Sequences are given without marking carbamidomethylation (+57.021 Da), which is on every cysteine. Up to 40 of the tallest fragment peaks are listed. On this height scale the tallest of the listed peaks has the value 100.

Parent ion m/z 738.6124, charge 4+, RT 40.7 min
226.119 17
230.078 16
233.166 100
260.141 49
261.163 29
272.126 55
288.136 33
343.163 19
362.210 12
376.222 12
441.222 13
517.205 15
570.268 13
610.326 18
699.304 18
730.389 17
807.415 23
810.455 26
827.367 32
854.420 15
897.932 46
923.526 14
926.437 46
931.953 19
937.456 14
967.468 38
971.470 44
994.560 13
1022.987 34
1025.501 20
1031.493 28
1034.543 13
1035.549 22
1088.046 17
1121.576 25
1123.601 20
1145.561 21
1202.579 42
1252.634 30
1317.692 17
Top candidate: FITWNDIQACVDHVNLVVQEEHER
Reliability: very strong
Calculated mass: 2950.4032 Da; Error: +5.9 ppm; Bonds covered: 15 of 23; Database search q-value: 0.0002
Assignments:
m/z 441.222: y3+
m/z 570.268: y4+
m/z 699.304: y5+
m/z 827.367: y6+
m/z 926.437: y7+
m/z 1025.501: y8+
m/z 1252.634: y10+
m/z 931.953: y15++
m/z 967.468: y16++
m/z 1031.493: y17++
m/z 1088.046: y18++
m/z 1145.561: y19++
m/z 1202.579: y20++
m/z 261.163: b2+
m/z 362.210: b3+
m/z 1121.576: y9-NH3+
m/z 1022.987: y17-NH3++
m/z 233.166: a2+
m/z 230.078: int. ND
m/z 260.141: int. TW-CO
m/z 288.136: int. TW
m/z 517.205: int. TWND
Apparently also in the isolation window: VGDALTLAVGHLDDLPGALSNLSDLHAHK [z=4] - b3+ 272.126, b4+ 343.163, y7+ 807.415, y9+ 1034.543

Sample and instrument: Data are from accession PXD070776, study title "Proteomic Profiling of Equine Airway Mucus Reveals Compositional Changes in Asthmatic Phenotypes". Sample species: Equus caballus. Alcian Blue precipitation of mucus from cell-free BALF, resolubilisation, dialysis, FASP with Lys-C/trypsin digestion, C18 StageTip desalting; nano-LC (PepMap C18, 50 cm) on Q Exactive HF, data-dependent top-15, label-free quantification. Recorded for this sample: material: airway mucus from bronchoalveolar lavage fluid; extract: Alcian Blue precipitated mucus pellet, FASP tryptic digest. Peptides were produced with trypsin as the protease. Instrument: Q Exactive HF, HCD.